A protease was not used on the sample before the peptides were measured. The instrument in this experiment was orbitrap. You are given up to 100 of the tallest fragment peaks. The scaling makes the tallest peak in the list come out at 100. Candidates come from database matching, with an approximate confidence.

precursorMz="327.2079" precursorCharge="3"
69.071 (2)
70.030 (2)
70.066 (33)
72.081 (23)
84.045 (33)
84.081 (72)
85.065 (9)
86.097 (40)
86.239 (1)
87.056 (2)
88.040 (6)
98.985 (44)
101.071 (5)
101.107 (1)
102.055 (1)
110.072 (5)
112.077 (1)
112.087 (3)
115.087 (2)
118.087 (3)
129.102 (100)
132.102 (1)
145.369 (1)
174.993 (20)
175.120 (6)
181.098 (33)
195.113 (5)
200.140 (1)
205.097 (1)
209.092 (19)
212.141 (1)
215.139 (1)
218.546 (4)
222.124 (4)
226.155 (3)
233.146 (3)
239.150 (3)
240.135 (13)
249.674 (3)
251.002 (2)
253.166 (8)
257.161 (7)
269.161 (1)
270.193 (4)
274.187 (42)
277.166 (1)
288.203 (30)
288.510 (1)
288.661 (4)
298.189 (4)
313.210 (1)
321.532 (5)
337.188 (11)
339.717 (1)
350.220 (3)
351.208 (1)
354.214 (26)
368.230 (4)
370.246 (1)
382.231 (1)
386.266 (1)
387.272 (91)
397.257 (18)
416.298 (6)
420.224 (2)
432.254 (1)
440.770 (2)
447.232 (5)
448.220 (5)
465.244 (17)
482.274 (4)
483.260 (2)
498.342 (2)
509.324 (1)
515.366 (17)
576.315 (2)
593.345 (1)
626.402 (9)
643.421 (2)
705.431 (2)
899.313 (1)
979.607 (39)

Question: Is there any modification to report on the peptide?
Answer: Yes, it is modified: cyclisation to pyroglutamate on the N-terminus.

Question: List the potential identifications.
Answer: [Gln->pyro-Glu]-QPKQKIRV (99%)

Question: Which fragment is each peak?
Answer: 70.066 Imm-P; 72.081 Imm-V; 84.045 a1; 84.081 Imm-K-NH3; 86.097 Imm-L/I; 101.071 Imm-Q; 101.107 Imm-K; 112.087 Imm-R-NH3; 118.087 y1; 181.098 a2; 209.092 b2; 226.155 PK internal; 249.674 y4-NH3²⁺; 257.161 y2-NH3; 270.193 IR internal; 274.187 y2; 288.661 b5-NH3²⁺; 321.532 precursor-NH3³⁺; 337.188 b3; 354.214 PKQ internal; 370.246 y3-NH3; 386.266 y6²⁺; 387.272 y3; 447.232 b4-H2O; 448.220 b4-NH3; 465.244 b4; 498.342 y4-NH3; 515.366 y4; 576.315 b5-NH3; 593.345 b5; 626.402 y5-NH3; 643.421 y5; 979.607 precursor

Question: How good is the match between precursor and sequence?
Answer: The error is +4.5 ppm relative to the theoretical m/z of 327.2064.

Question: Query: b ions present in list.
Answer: b2, b3, b4 and b5.

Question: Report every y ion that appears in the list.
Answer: y1, y2, y3, y4, y5 and y6.

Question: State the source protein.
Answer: snRNA-activating protein complex subunit 1 (SNAPC1, Q16533), residues 92 to 99.